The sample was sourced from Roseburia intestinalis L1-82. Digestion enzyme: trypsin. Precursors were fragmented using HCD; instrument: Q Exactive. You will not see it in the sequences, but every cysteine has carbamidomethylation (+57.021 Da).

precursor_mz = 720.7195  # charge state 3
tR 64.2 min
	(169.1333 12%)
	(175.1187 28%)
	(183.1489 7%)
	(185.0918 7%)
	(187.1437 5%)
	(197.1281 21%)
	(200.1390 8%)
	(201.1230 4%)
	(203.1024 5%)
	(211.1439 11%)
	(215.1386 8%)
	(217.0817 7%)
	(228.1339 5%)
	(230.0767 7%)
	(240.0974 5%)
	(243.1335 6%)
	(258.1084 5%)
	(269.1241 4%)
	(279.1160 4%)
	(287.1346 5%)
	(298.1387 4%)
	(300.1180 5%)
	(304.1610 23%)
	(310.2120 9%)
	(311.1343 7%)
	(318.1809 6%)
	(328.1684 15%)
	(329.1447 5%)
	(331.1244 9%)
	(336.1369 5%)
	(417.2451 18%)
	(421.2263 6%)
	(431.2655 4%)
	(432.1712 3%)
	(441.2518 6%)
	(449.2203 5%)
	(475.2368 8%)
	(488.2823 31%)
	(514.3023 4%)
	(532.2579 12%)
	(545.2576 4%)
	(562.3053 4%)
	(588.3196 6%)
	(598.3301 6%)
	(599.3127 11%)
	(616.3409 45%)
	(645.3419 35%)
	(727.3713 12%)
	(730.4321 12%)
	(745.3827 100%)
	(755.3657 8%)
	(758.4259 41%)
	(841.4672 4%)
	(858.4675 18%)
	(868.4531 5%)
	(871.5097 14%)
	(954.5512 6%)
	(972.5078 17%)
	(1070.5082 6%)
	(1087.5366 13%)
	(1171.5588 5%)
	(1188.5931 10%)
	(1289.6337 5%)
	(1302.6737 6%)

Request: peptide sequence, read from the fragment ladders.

Precursor at m/z 720.7195 and 3+, hence neutral mass 2159.137 Da.

Reading from the C-terminal end, the y series starts at water plus a proton (19.018):
y1 175.1187: +156.1009 = R
y2 304.1610: +129.0423 = E
y3 417.2451: +113.0841 = L/I
y4 488.2823: +71.0372 = A
y5 616.3409: +128.0586 = Q
y6 745.3827: +129.0418 = E
y7 858.4675: +113.0848 = L/I
y8 972.5078: +114.0403 = N
y9 1087.5366: +115.0288 = D
y10 1188.5931: +101.0565 = T
y11 1289.6337: +101.0406 = T
End of the y ladder to MH+: 870.51 = a gap of unknown composition

b ladder as read from the N-terminus, with a proton (1.007) as the base:
b2 211.1439: +210.1366 = a gap consistent with L/I + P
b3 310.2120: +99.0681 = V
b4 441.2518: +131.0398 = M
b5 588.3196: +147.0678 = F
b6 645.3419: +57.0223 = G
b7 758.4259: +113.0840 = L/I
b8 871.5097: +113.0838 = L/I
b ion 1302.6737: +431.1640 = a gap of unknown composition

The steps fix {210.1366}VMFGLLTTDNLEQALER, where a mass stands for residues that they leave open. Any L could be I.

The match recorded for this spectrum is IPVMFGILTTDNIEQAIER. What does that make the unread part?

IP accounts for the 210.1366 gap (calc. 210.137).
Total: 2159.130 Da calculated, 2159.137 Da from the precursor.

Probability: 99%
Peak identities:
169.1333: PV-CO internal
175.1187: y1
183.1489: a2
185.0918: TT-H2O internal
187.1437: LT-CO internal
197.1281: PV internal
200.1390: NI-CO internal
203.1024: TT internal
211.1439: b2
215.1386: LT internal
217.0817: TD internal
228.1339: NI internal
230.0767: DN internal
240.0974: EQ-H2O internal
243.1335: IE internal
258.1084: EQ internal
279.1160: MF internal
287.1346: y2-NH3
304.1610: y2
310.2120: b3
311.1343: EQA-H2O internal
318.1809: FGI internal
328.1684: PVM internal
329.1447: EQA internal
331.1244: TDN internal
336.1369: MFG internal
417.2451: y3
421.2263: y7-NH3++
431.2655: FGIL internal
432.1712: TTDN internal
441.2518: b4
449.2203: MFGI internal
475.2368: PVMF internal
488.2823: y4
532.2579: PVMFG internal
588.3196: b5
598.3301: y5-H2O
599.3127: y5-NH3
616.3409: y5
645.3419: b6
727.3713: y6-H2O
730.4321: a7
745.3827: y6
758.4259: b7
858.4675: y7
871.5097: b8
954.5512: b9-H2O
972.5078: y8
1070.5082: y9-NH3
1087.5366: y9
1171.5588: y10-NH3
1188.5931: y10
1289.6337: y11
1302.6737: b12